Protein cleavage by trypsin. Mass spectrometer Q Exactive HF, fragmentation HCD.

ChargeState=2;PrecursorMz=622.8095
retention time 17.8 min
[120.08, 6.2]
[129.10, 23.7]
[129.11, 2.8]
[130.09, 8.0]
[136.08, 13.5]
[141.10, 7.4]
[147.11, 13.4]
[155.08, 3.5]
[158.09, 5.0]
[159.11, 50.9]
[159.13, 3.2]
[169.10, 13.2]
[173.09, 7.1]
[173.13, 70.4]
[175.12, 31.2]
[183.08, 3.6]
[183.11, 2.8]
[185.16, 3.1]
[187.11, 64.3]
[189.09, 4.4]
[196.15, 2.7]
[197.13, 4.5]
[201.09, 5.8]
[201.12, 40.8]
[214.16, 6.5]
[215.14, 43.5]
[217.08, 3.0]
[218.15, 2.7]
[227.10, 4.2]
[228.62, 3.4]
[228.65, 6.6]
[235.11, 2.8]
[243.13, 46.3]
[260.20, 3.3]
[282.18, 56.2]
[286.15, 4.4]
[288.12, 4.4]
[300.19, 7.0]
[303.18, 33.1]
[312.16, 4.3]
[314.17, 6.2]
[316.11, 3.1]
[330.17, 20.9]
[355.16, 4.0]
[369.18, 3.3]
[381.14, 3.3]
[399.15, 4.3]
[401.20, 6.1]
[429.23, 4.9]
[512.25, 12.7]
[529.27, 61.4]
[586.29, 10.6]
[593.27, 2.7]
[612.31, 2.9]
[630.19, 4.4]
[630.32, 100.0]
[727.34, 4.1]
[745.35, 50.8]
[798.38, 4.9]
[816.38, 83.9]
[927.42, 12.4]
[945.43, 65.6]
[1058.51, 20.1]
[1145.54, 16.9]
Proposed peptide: VSLEADTPEQR - 99%
Theoretical neutral mass: 1243.6044 Da
Mass error: +0.0 ppm
Backbone bonds with an ion: 9 of 10
Assigned peaks:
129.11	immonium R
158.09	y1-NH3
159.11	a2
169.10	b2-H2O
173.09	int EA-CO
173.13	int SL-CO
175.12	y1
183.08	int EA-H2O
183.11	int SL-H2O
187.11	b2
189.09	int DT-CO
201.09	int EA
201.12	int SL
215.14	int LE-CO
217.08	int DT
227.10	int PE
243.13	int LE
282.18	b3-H2O
286.15	y2-NH3
288.12	int ADT
300.19	b3
303.18	y2
312.16	int SLE-H2O
314.17	int LEA
316.11	int EAD
330.17	int SLE
355.16	int PEQ
401.20	int SLEA
429.23	b4
512.25	y4-NH3
529.27	y4
612.31	y5-H2O
630.32	y5
727.34	y6-H2O
745.35	y6
798.38	y7-H2O
816.38	y7
927.42	y8-H2O
945.43	y8
1058.51	y9
1145.54	y10